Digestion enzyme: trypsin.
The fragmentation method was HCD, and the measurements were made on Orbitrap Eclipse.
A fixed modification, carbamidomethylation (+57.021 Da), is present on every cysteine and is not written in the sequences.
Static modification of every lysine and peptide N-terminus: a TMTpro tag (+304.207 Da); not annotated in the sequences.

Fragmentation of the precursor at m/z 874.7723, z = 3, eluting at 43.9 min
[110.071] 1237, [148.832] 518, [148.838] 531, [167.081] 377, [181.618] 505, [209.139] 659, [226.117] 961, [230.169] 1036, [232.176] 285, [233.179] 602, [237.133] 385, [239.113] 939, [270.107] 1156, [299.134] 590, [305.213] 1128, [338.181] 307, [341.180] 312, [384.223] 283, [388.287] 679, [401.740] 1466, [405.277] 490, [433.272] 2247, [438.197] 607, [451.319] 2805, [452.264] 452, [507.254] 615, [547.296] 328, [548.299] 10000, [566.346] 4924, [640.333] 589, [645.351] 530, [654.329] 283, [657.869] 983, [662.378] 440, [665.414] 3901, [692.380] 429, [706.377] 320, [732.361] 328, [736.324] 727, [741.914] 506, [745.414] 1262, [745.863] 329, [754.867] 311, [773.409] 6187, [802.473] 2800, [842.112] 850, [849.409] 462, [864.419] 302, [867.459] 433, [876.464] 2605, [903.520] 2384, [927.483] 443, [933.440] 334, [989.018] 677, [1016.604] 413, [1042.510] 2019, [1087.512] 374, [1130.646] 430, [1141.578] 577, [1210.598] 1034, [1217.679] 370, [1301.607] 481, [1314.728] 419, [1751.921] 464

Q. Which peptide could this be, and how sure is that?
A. QDPQPGDVS[+79.9663]PSNITHVDK
Confidence: secure, 99%

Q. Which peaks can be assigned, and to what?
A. 110.071 imm(H); 209.139 internal HV-CO; 226.117 internal PQ; 237.133 internal HV; 239.113 internal TH; 270.107 internal PGD; 299.134 internal PSN; 305.213 whole tag; 338.181 internal THV; 401.740 y4++; 405.277 a1; 433.272 b1; 438.197 internal DPQP; 451.319 y1; 452.264 y5++; 548.299 b2; 566.346 y2; 645.351 b3; 657.869 y9++; 665.414 y3; 692.380 y10-H3PO4++; 732.361 y10-H2O++; 741.914 y11-H3PO4++; 745.414 a4; 773.409 b4; 802.473 y4; 842.112 precursor-H3PO4+++; 876.464 y14-H3PO4++; 903.520 y5; 927.483 b6; 989.018 y16-H3PO4++; 1016.604 y6; 1042.510 b7; 1130.646 y7; 1141.578 b8; 1210.598 b9-H3PO4; 1217.679 y8; 1314.728 y9; 1751.921 y14-H3PO4

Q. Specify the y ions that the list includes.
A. y1, y2, y3, y4, y5, y6, y7, y8 and y9.